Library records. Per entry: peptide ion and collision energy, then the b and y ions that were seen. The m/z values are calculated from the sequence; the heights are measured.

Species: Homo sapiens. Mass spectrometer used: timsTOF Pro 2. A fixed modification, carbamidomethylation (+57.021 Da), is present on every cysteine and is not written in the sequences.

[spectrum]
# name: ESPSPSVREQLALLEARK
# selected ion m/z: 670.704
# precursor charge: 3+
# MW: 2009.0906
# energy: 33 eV
      M/Z intensity       ion
-----------------------------
  374.251       120        y3
  503.294       422        y4
  616.378       590        y5
  641.325       392     b12^2
  663.896       801     y11^2
  713.430       855     y12^2
  729.462       645        y6
  754.409       590     b14^2
  756.946       566     y13^2
  800.499       416        y7
  805.473      1000     y14^2
  848.989       639     y15^2
  897.515       958     y16^2
  913.583       512        y8
  932.500       500     b17^2
 1281.643       235       b12

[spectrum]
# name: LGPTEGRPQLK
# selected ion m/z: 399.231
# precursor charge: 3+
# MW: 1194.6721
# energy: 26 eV
      M/Z intensity       ion
-----------------------------
  260.197       447        y2
  356.193       295      b7^2
  464.764       491      y8^2
  485.308       322        y4
  513.291      1000      y9^2
  541.801       674     y10^2
  555.277       567        b6
  698.431       460        y6
  827.473       683        y7
  928.521       245        y8
  936.490       241        b9

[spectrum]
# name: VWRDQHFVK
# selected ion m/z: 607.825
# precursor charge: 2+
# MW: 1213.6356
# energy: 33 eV
      M/Z intensity       ion
-----------------------------
  530.309       761        y4
  557.283       727        b4
  658.367       530        y5
  685.342       727        b5
  822.401      1000        b6
  969.469       487        b7
 1068.537       709        b8
 1115.574       291        y8

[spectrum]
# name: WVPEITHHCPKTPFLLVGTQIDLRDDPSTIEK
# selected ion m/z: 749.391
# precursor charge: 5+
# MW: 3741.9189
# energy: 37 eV
      M/Z intensity       ion
-----------------------------
  286.155       558        b2
  389.239       135        y3
  490.287       277        y4
  500.754        38      b8^2
  530.767       365      y9^2
  587.309       350     y10^2
  644.823       473     y11^2
  674.372       465        y6
  693.343       354     b11^2
  701.365       923     y12^2
  743.867       327     b12^2
  789.399       335        y7
  815.918       454     y14^2
  844.429       527     y15^2
  865.927       708     b14^2
  893.963      1000     y16^2
  904.426       273        y8
  950.505        77     y17^2
  979.011       342     b16^2
 1000.500       204        b8
 1007.047       527     y18^2
 1080.581       516     y19^2
 1129.107       569     y20^2
 1687.850       138       y15

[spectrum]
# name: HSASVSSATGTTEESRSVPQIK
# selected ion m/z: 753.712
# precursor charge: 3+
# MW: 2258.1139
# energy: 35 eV
      M/Z intensity       ion
-----------------------------
  296.135       571        b3
  485.308       690        y4
  766.899       754     y14^2
  838.380       460     b17^2
  887.914      1000     b18^2
  889.450       833     y17^2
  914.542       428        y8
  938.984       738     y18^2
 1000.469       889     b20^2
 1018.019       810     y20^2

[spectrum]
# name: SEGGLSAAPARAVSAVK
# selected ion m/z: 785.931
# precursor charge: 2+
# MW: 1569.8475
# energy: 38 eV
      M/Z intensity       ion
-----------------------------
  673.315       788        b8
  898.547      1000        y9
  969.584       717       y10
 1040.621       606       y11
 1127.653       626       y12
 1167.612       434       b13
 1325.681        91       b15
 1424.749       212       b16

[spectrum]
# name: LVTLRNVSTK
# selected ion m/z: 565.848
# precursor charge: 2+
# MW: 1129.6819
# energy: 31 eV
      M/Z intensity       ion
-----------------------------
  314.207       626        b3
  335.193       675        y3
  434.261       577        y4
  583.393      1000        b5
  697.436       366        b6
  704.405       366        y6
  796.504       496        b7
  817.489       447        y7
  883.536       488        b8
  918.537       496        y8
  984.584       626        b9
 1017.605       569        y9

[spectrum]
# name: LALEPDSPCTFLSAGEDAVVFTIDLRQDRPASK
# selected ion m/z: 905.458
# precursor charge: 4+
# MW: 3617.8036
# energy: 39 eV
      M/Z intensity       ion
-----------------------------
  298.213       483        b3
  427.255       528        b4
  558.336       312        y5
  700.386       886     y12^2
  726.367       449        b7
  801.421       312        y7
  823.455       545     y14^2
  872.989       381     y15^2
  908.507       517     y16^2
  966.021       562     y17^2
  983.450       557        b9
 1030.542       500     y18^2
 1059.053      1000     y19^2
 1084.498       386       b10
 1094.572       682     y20^2
 1138.088       540     y21^2
 1194.630       205     y22^2
 1231.566       528       b11
 1318.688       278     y24^2
 1344.650       131       b12
 1398.703       358     y25^2
 1431.682       489       b13

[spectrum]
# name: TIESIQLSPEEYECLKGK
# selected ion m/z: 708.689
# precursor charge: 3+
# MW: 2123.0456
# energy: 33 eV
      M/Z intensity       ion
-----------------------------
  344.182        49        b3
  431.214       272        b4
  544.298       366        b5
  626.798       658     y10^2
  670.314       520     y11^2
  726.856       139     y12^2
  734.387       361        y6
  785.440       475        b7
  790.885       302     y13^2
  847.427       510     y14^2
  872.472       292        b8
  890.943      1000     y15^2
  897.450       129        y7
  955.464       693     y16^2
 1026.492       386        y8
 1155.535       213        y9
 1252.588        54       y10
 1339.620       460       y11
 1390.674        59       b12
 1452.704       104       y12

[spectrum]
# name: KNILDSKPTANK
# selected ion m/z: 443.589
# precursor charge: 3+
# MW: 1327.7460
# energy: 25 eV
      M/Z intensity       ion
-----------------------------
  373.214       543      y7^2
  430.727       690      y8^2
  530.293       793        y5
  534.806       620     b10^2
  543.811      1000     y10^2
  584.340       293        b5
  591.828       571     b11^2
  671.372       353        b6
  860.447       380        y8

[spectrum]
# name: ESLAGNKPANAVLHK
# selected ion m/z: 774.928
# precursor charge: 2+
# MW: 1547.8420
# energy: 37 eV
      M/Z intensity       ion
-----------------------------
  284.172       259        y2
  330.166       482        b3
  397.256       566        y3
  567.361       199        y5
  572.267       331        b6
  849.494      1000        y8
  982.495       693       b10
 1148.653       343       y11
 1219.691       283       y12
 1265.685       241       b13

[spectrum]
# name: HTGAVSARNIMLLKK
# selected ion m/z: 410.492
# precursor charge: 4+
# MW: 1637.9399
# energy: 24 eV
      M/Z intensity       ion
-----------------------------
  239.114       758        b2
  275.208       386        y2
  367.172       372        b4
  388.292       657        y3
  390.709       271      b8^2
  447.731       657      b9^2
  501.376       729        y4
  504.273      1000     b10^2
  543.844       556      y9^2
  569.793       758     b11^2
  587.360       580     y10^2
  632.416       493        y5
  636.895       435     y11^2
  700.924       512     y13^2
  894.454       121        b9